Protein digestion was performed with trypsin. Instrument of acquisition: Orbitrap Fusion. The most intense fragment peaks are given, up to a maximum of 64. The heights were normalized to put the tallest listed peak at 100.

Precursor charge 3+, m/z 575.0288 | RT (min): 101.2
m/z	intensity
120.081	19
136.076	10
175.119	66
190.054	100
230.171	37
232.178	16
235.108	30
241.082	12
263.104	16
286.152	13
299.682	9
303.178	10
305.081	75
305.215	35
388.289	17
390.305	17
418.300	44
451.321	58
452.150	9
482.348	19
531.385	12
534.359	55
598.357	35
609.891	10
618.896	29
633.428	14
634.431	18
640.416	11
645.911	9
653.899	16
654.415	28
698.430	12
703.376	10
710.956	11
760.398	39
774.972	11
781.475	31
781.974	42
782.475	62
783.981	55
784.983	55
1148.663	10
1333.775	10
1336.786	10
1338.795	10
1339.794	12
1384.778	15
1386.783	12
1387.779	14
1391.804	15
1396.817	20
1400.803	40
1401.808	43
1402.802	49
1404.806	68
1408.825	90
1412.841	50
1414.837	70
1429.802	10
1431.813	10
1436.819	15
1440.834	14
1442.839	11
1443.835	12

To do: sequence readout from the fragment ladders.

Since the precursor at m/z 575.0288 has charge 3+, its neutral mass is 1722.065 Da.

y ladder from the C-terminus, baseline water + proton = 19.018:
y1 175.119: +156.101 = R
y2 303.178: +128.059 = Q
y ion 703.376: +400.198 = an unread stretch
y ion 760.398: +57.022 = G
Remainder from the last y ion to MH+: 962.67 = an unread stretch

b series, read from the N-terminus, starting from a proton (1.007):
b1 418.300: +417.293 = L/I with the terminal +304.21
b2 531.385: +113.085 = L/I

Across the two ladders, b 531.385 to the complement of y 760.398: 432.30 = K(+304.21)

Sequence with mass gaps: (tmtpro)-LLK(tmtpro)G[gap 400.198]QR. L is written for L/I.

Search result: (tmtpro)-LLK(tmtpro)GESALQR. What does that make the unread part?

400.198: ESAL, 400.196 by calculation
Calculated mass 1722.065 Da; observed 1722.065 Da.

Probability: 0.99
Labelled peaks: y1 = 175.12; y2-NH3 = 286.15; y2 = 303.18; tag ion = 305.22; a1 = 390.31; b1 = 418.30; b3 2+ = 482.35; b2 = 531.39; b6-H2O 2+ = 609.89; b6 2+ = 618.90; b7 2+ = 654.42; y6 = 703.38; b8 2+ = 710.96; y7 = 760.40